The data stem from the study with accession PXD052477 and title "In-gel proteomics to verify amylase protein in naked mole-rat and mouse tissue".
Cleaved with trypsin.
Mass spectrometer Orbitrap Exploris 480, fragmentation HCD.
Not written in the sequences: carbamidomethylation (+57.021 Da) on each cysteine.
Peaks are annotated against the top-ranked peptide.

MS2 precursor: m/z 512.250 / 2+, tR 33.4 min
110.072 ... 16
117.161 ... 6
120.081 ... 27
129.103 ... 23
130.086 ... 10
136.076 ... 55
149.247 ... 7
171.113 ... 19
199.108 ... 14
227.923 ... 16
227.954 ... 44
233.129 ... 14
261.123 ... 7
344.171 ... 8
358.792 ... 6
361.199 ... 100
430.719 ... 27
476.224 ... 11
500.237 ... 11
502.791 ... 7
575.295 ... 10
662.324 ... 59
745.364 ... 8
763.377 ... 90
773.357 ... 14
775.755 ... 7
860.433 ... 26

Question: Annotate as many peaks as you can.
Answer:
m/z 361.20: y2
m/z 763.38: y6
m/z 662.32: y5
m/z 136.08: imm Y
m/z 430.72: y7^2
m/z 860.43: y7
m/z 171.11: internal PT-28
m/z 199.11: internal PT
m/z 233.13: a2
m/z 500.24: internal PTSVD
m/z 476.22: y3
m/z 575.30: y4
m/z 344.17: y2-17
m/z 745.36: y6-18
m/z 261.12: b2

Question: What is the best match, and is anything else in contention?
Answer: YPTSVDWR
Chance of being right: 0.99

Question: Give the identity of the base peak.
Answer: The ion at m/z 361.199 is y2, corresponding to the last 2 residues (WR), charge 1+.

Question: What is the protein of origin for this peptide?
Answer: Pro-cathepsin H (CTSH, G5B3N9, Heterocephalus glaber), residues 115 to 122.